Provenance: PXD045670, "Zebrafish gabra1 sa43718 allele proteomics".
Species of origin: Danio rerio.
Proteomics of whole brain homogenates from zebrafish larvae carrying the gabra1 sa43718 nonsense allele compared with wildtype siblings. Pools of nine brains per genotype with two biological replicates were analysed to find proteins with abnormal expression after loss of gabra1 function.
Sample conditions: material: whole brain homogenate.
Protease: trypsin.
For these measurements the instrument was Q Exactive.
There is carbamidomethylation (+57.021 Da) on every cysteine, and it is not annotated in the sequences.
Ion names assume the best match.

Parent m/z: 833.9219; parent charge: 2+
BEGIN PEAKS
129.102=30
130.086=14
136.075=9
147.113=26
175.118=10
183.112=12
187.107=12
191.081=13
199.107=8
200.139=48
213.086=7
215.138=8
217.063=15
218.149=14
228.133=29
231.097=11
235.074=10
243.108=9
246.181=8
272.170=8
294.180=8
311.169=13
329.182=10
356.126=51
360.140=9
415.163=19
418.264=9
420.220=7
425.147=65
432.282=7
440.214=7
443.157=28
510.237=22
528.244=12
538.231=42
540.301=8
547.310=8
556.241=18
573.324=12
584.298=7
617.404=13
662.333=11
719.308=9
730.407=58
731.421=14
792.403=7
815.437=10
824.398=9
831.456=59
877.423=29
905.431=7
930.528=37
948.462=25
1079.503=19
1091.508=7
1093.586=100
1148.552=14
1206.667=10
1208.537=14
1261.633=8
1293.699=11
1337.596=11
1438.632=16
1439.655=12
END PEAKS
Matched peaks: {"y1-H2O": 129.102, "y1-NH3": 130.086, "Imm-Y": 136.075, "y1": 147.113, "a2": 199.107, "y2": 246.181, "b3-H2O": 356.126, "y4": 432.282, "b4-H2O": 443.157, "b5-H2O": 556.241, "internal-PSNSVV": 584.298, "b6-H2O": 719.308, "y7": 730.407, "y8": 831.456, "y9": 930.528, "y10": 1093.586, "y11": 1206.667, "y12": 1293.699}
Assignment: EPM[Oxidation]SIYVTPSNSVVK (0.99)
Modifications: oxidation on M3; Calculated monoisotopic mass: 1665.8284 Da; Precursor mass error: +0.5 ppm; Precursor neutral mass: 1665.829 Da; Residues whose order the peaks leave open: E1-M3, P9-N11, S12-V13
Apparently also in the isolation window: NLTEEMASQDESIAK, 2+, precursor 833.38. Ions: y2 218.149, b2 228.133, b3 329.182, y4 418.264, y5 547.310, y6 662.333, y8 877.423, y9 948.462, y10 1079.503, y11 1208.537, y13 1438.632